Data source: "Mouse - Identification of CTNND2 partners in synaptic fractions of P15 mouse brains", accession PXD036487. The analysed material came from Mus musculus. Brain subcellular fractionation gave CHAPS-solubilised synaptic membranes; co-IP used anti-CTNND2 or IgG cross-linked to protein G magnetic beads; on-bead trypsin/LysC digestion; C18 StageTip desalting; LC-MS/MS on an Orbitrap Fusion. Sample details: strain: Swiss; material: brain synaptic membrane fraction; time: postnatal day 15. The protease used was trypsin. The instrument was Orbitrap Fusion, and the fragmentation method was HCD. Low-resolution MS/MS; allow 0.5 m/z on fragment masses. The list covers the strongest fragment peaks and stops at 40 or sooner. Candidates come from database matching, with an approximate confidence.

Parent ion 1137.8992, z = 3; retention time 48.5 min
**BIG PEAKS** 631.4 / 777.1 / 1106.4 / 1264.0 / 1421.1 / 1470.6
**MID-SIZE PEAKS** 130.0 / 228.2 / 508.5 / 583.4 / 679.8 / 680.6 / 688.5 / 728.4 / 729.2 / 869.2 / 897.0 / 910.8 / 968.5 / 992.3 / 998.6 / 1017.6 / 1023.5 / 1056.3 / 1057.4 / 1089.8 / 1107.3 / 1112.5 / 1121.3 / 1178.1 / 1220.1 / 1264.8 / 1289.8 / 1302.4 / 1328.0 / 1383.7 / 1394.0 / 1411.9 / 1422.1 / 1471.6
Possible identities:
* SSGIQVGEQSTVQDSATPSPPPPPPQPSTERPR (90%)
PTMs: none
Calculated mass: 3410.6702 Da
Precursor mass error: +1.6 ppm
Intensity explained: 43%
Taxon: Mus musculus
Precursor neutral mass: 3410.676 Da
Residues the ladder does not order: S1-I4, G7-E8, T11-Q13, S15-T17, P18-S19, P23-R33
Ions assigned:
ion	m/z
y11^2	631.4
y12^2	679.8
y6-17 or y13^2	728.4
y14^2	777.1
y16^2	869.2
y19^2	998.6
y29^3	1023.5
y20^2	1056.3
y23^2	1220.1
y24^2	1264.0
y25^2	1328.0
y27^2	1421.1
y28^2	1470.6